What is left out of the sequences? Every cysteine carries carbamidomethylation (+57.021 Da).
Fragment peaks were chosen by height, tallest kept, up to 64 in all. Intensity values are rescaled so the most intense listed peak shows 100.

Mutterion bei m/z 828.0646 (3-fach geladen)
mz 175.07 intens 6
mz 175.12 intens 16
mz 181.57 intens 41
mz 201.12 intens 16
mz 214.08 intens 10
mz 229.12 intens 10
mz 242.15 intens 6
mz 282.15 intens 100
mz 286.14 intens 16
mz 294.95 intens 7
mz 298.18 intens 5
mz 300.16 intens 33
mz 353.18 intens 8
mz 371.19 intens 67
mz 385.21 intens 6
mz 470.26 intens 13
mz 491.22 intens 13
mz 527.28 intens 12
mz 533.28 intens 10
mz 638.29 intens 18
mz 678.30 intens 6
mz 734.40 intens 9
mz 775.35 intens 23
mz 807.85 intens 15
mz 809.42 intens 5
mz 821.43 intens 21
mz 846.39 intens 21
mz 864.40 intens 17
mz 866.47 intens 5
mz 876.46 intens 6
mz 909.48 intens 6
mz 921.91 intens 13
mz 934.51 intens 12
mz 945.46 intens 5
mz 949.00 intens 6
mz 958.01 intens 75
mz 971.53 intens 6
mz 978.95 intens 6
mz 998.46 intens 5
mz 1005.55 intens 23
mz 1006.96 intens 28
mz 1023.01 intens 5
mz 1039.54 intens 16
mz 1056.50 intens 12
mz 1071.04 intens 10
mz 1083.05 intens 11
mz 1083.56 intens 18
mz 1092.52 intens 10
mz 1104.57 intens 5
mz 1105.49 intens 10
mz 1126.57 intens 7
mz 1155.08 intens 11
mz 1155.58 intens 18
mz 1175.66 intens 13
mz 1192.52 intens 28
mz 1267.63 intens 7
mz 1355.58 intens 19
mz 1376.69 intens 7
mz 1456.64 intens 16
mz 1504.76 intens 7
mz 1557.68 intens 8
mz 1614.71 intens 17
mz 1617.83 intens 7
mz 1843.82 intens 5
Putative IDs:
#1 (+42.01)-SK(+42.01)AVGIDLGTTYSCVAHFSNDR | 0.99
Modifications: acetylation on the N-terminus and acetylation on K2
Calculated monoisotopic mass: 2481.1594 Da
Error: +5.0 ppm
Share of listed intensity explained: 58%
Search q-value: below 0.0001
Protein's organism: Saccharomyces cerevisiae
Observed mass: 2481.172 Da
Order not fixed by the main ion series: S1-K2, S19-D21
Fragment ions:
175.12 y1
201.12 int. ID-CO
229.12 int. ID
242.15 int. K(+42.01)A
282.15 b2-H2O
286.14 int. GID
300.16 b2
353.18 b3-H2O
371.19 b3
385.21 int. VGID
470.26 b4
491.22 y4
527.28 b5
638.29 y5
678.30 y11^2
775.35 y6
807.85 y14^2
846.39 y7
864.40 y15^2
921.91 y16^2
945.46 y8
998.46 y18-NH3^2
1006.96 y18^2
1056.50 y19^2
1105.49 y9
1192.52 y10
1355.58 y11
1456.64 y12
1557.68 y13
1614.71 y14

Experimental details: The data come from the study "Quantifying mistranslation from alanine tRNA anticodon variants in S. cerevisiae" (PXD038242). Derived from Saccharomyces cerevisiae. Conditions of this sample: material: cells; medium: medium lacking leucine and uracil. Enzyme: trypsin. Recorded with HCD fragmentation (instrument: Orbitrap Eclipse).